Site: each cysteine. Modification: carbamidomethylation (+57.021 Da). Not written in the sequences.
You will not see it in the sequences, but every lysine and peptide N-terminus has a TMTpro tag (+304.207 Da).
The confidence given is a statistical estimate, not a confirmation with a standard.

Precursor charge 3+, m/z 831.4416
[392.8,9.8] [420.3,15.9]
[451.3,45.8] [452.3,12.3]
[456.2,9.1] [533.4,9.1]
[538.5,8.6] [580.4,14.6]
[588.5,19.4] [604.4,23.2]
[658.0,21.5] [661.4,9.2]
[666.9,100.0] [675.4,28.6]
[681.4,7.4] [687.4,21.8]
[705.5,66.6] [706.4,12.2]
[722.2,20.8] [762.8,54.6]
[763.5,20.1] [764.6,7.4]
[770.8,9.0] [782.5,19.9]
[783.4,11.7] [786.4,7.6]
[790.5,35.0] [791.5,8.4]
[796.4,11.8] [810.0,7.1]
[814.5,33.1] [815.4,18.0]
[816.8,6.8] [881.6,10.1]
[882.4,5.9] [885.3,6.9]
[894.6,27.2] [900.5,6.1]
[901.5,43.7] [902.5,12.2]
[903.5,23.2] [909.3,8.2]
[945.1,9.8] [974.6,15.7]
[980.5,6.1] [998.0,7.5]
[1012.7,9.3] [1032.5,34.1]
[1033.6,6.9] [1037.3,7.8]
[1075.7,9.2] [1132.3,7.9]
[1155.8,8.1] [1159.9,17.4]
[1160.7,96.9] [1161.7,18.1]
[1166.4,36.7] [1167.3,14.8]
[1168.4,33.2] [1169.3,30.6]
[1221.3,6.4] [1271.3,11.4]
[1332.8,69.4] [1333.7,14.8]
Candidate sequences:
- DLATPVMQPCTALDSHK (99%)
Molecular formula: C95[13C]14H180N24[15N]4O33S2 | Theoretical neutral mass: 2491.3060 Da | Share of listed intensity explained: 65% | Bond coverage: 14 of 16 | Protein: Gamma-taxilin (TXLNG, Q9NUQ3) | Residues: 471-487 | Precursor neutral mass: 2491.303 Da | Order taken from the database: P5-V6, P9-C10
Annotation: 420.3 b1; 451.3 y1; 452.3 y1 isotope; 533.4 b2; 538.5 y7++; 588.5 y2; 604.4 b3; 658.0 y9-H2O++; 666.9 y9++; 675.4 y3; 687.4 b4-H2O; 705.5 b4; 706.4 b4 isotope; 786.4 b12-H2O++; 790.5 y4; 791.5 y4 isotope; 796.4 y11++; 894.6 y13++; 900.5 b14-H2O++; 901.5 b6; 902.5 b6 isotope; 903.5 y5; 945.1 y14++; 974.6 y6; 980.5 y15++; 1012.7 b16-H2O++; 1032.5 b7; 1033.6 b7 isotope; 1037.3 y16++; 1075.7 y7; 1160.7 b8; 1161.7 b8 isotope; 1332.8 y9; 1333.7 y9 isotope

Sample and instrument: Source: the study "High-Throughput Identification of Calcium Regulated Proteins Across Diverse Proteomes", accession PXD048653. The analysed material came from Homo sapiens. Recorded for this sample: strain: HEK293T; material: cell lysate, soluble fraction after heating; treatment: thermal gradient 42-62 °C (PISA); fraction: 3. Digestion of the proteins employed trypsin. Run on Orbitrap Eclipse, fragmented with CID. MS2 resolution: low (0.5 m/z tolerance).